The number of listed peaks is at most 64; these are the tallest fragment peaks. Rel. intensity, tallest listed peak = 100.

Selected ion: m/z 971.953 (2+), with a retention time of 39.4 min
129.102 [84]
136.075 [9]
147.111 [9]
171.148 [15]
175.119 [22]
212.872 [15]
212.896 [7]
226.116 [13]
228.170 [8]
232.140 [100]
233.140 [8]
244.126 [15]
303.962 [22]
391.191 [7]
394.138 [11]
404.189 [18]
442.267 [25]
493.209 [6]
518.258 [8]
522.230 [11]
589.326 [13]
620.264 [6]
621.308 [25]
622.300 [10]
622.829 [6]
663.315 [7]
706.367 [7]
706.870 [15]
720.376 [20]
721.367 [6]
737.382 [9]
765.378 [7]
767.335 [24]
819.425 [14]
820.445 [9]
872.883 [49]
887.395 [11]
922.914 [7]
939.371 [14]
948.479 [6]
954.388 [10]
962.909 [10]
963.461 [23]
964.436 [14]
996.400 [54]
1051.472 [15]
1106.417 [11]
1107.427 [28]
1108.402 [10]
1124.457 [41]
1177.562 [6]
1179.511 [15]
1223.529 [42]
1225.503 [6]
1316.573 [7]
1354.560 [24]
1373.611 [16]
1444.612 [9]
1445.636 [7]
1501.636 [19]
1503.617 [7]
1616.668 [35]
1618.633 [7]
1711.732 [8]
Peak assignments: 175.119 -> y1, 232.140 -> y2, 404.189 -> y4, 620.264 -> y6, 767.335 -> y7, 939.371 -> y9, 996.400 -> y10, 1124.457 -> y11, 1223.529 -> y12, 1354.560 -> y13, 1501.636 -> y14, 1616.668 -> y15, 872.883 -> y16(2+), 442.267 -> b4, 720.376 -> b6, 1107.427 -> y11-NH3, 171.148 -> a2, 228.170 -> int(VK), 493.209 -> int(DFMV)
Best candidate: VVKDFMVQGGDFSEGN(+0.98)GR (confidence 99%)
Modifications: deamidation on N16
Formula: C83H127N23O29S
Calculated monoisotopic mass: 1941.8891 Da
Intensity explained: 50%
Bond coverage: 13 of 17
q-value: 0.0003
Measured neutral mass: 1941.891 Da
Stretches of unproven order: G10-D11, S13-E14, G15-N16

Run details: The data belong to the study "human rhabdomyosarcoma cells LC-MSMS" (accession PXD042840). The material is from Homo sapiens. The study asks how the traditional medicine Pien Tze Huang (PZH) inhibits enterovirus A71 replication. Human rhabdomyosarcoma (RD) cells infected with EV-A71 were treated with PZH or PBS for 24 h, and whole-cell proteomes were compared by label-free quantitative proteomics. Conditions of this sample: run type: blank. The protease here was trypsin. Spectra were acquired by HCD fragmentation; the instrument was Q Exactive HF.